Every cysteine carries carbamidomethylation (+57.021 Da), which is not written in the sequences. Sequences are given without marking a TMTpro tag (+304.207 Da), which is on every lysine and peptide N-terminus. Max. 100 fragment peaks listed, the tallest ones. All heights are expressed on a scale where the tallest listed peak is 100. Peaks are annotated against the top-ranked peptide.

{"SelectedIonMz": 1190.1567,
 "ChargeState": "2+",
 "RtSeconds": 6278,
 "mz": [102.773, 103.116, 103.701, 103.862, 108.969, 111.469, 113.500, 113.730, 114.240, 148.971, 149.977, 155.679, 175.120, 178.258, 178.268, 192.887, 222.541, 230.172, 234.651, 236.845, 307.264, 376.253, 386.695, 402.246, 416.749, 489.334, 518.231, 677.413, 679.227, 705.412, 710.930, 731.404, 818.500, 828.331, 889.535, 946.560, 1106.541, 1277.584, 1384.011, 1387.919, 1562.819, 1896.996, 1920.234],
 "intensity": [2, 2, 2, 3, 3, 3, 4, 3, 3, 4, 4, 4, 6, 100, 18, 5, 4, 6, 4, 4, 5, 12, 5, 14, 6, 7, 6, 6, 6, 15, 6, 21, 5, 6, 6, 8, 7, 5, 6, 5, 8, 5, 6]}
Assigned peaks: {"175.120": "y1", "402.246": "y3", "731.404": "y6", "1106.541": "y9", "376.253": "b1", "489.334": "b2", "705.412": "b4", "818.500": "b5", "889.535": "b6", "946.560": "b7", "677.413": "a4"}
Peptide: ALSEIAGITLPYDTLDQVR - 99%
Modifications: only the fixed ones
Chemical formula: C100[13C]7H176N24[15N]2O34
Theoretical neutral mass: 2378.3018 Da
Mass error: -1.2 ppm
Explained intensity: 30%
Bond coverage: 10 of 18
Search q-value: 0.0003
Precursor neutral mass: 2378.299 Da
Residues the ladder does not order: S3-E4, I8-L10, P11-D13, T14-D16, Q17-V18

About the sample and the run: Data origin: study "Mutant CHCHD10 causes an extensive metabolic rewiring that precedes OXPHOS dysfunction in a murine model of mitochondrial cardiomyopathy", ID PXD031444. Biological source: Mus musculus. Sample details: material: heart. The proteins had been digested by trypsin. Peptides were fragmented with HCD and the spectra were recorded on Orbitrap Fusion Lumos.